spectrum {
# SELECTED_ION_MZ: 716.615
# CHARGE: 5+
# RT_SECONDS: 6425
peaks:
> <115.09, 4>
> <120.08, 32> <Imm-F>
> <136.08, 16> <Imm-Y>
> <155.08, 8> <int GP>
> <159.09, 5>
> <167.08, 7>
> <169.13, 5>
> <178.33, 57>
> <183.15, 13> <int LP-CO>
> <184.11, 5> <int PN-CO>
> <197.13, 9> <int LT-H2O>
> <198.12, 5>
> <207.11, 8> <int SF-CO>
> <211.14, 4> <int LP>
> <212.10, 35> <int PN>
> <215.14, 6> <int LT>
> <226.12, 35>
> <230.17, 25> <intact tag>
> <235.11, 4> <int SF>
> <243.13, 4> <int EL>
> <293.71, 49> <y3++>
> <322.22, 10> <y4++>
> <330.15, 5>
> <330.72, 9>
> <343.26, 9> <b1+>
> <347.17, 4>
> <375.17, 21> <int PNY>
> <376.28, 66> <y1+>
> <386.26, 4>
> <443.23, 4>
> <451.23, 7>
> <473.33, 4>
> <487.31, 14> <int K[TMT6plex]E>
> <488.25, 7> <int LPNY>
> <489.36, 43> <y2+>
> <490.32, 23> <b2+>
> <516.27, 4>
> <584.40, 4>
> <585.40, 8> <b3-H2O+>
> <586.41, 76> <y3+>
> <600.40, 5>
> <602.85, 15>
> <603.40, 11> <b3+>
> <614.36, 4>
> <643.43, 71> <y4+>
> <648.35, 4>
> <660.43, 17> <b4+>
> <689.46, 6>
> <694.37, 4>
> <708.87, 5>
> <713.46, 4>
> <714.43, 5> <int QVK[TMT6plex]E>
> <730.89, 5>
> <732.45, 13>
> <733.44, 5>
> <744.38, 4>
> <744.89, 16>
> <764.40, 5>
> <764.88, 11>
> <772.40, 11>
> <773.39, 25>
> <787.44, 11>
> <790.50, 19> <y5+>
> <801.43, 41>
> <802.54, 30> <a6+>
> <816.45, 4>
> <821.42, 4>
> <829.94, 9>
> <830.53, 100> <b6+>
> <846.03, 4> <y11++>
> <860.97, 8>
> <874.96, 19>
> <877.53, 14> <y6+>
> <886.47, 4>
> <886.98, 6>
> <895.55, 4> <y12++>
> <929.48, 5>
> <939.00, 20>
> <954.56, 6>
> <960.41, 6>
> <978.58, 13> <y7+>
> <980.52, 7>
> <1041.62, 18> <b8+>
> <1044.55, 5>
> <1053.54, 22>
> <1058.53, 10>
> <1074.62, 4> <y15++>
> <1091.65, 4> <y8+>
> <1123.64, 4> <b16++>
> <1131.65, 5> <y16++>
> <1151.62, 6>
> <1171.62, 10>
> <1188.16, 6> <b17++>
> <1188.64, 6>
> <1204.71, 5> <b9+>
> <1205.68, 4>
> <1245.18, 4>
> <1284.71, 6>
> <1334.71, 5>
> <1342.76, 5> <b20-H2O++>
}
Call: [TMT6plex]-LFIGGLPNYLNDDQVK[TMT6plex]ELLTSFGPLK[TMT6plex]
How sure: 99%
Modified residues: a TMT 6/10/11-plex tag on the N-terminus, a TMT 6/10/11-plex tag on K16 and a TMT 6/10/11-plex tag on K26 | Theoretical neutral mass: 3578.0368 Da | Backbone bonds with an ion: 21 of 25 | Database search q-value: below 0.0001 | From protein: Splicing factor U2AF 65 kDa subunit (U2AF2, P26368) | Residues: 261-286 | Precursor neutral mass: 3578.039 Da

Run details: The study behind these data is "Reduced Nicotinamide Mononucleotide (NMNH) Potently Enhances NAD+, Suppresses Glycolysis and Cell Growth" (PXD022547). organism=Homo sapiens. Enzyme used for proteolysis: trypsin. The measurements used Orbitrap Fusion Lumos as the mass spectrometer and HCD for fragmentation.